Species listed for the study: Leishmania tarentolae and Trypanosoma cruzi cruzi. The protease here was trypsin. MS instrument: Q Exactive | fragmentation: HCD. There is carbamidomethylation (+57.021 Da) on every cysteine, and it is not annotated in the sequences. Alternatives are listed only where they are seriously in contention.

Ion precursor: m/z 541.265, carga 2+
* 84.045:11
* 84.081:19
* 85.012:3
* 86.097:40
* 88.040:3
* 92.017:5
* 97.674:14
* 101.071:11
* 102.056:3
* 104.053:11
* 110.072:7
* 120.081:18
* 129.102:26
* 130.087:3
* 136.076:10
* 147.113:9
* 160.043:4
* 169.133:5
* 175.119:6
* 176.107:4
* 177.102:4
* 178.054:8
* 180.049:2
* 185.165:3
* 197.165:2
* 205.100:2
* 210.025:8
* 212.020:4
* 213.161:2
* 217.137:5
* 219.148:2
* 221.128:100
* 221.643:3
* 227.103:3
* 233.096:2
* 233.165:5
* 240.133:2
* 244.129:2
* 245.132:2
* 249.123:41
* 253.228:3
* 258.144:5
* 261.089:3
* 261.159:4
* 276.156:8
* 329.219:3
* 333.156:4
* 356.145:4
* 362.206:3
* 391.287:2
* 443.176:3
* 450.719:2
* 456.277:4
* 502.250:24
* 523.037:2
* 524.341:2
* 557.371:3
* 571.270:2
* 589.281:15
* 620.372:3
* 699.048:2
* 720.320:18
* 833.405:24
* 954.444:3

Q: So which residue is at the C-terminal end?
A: K, that is, lysine.

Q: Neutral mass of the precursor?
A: 1080.515 Da, i.e. (m/z − 1.00728) × 2.

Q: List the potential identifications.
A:
- TFLMSPEEK	99%

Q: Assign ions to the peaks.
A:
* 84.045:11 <imm E-H2O>
* 84.081:19 <imm K-NH3>
* 85.012:3 <unassigned>
* 86.097:40 <imm L/I>
* 88.040:3 <unassigned>
* 92.017:5 <unassigned>
* 97.674:14 <unassigned>
* 101.071:11 <unassigned>
* 102.056:3 <imm E>
* 104.053:11 <imm M>
* 110.072:7 <unassigned>
* 120.081:18 <imm F>
* 129.102:26 <y1-H2O>
* 130.087:3 <y1-NH3>
* 136.076:10 <unassigned>
* 147.113:9 <y1>
* 160.043:4 <unassigned>
* 169.133:5 <unassigned>
* 175.119:6 <unassigned>
* 176.107:4 <unassigned>
* 177.102:4 <unassigned>
* 178.054:8 <unassigned>
* 180.049:2 <unassigned>
* 185.165:3 <unassigned>
* 197.165:2 <unassigned>
* 205.100:2 <unassigned>
* 210.025:8 <unassigned>
* 212.020:4 <unassigned>
* 213.161:2 <unassigned>
* 217.137:5 <int. LM-CO>
* 219.148:2 <unassigned>
* 221.128:100 <a2>
* 221.643:3 <unassigned>
* 227.103:3 <int. PE>
* 233.096:2 <unassigned>
* 233.165:5 <int. FL-CO>
* 240.133:2 <unassigned>
* 244.129:2 <unassigned>
* 245.132:2 <int. LM>
* 249.123:41 <b2>
* 253.228:3 <unassigned>
* 258.144:5 <y2-H2O>
* 261.089:3 <unassigned>
* 261.159:4 <int. FL>
* 276.156:8 <y2>
* 329.219:3 <unassigned>
* 333.156:4 <unassigned>
* 356.145:4 <int. PEE>
* 362.206:3 <b3>
* 391.287:2 <unassigned>
* 443.176:3 <int. SPEE>
* 450.719:2 <unassigned>
* 456.277:4 <unassigned>
* 502.250:24 <y4>
* 523.037:2 <unassigned>
* 524.341:2 <unassigned>
* 557.371:3 <unassigned>
* 571.270:2 <y5-H2O>
* 589.281:15 <y5>
* 620.372:3 <unassigned>
* 699.048:2 <unassigned>
* 720.320:18 <y6>
* 833.405:24 <y7>
* 954.444:3 <unassigned>

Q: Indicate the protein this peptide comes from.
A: Uncharacterized protein (LtaPh_1415400, A0A640KCN8, Leishmania tarentolae), residues 357 to 365.

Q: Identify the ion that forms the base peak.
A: The m/z 221.128 peak is a2, meaning the first 2 residues (TF), charge 1+, minus CO.

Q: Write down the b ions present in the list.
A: b2 and b3.

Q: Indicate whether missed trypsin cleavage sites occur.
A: None present.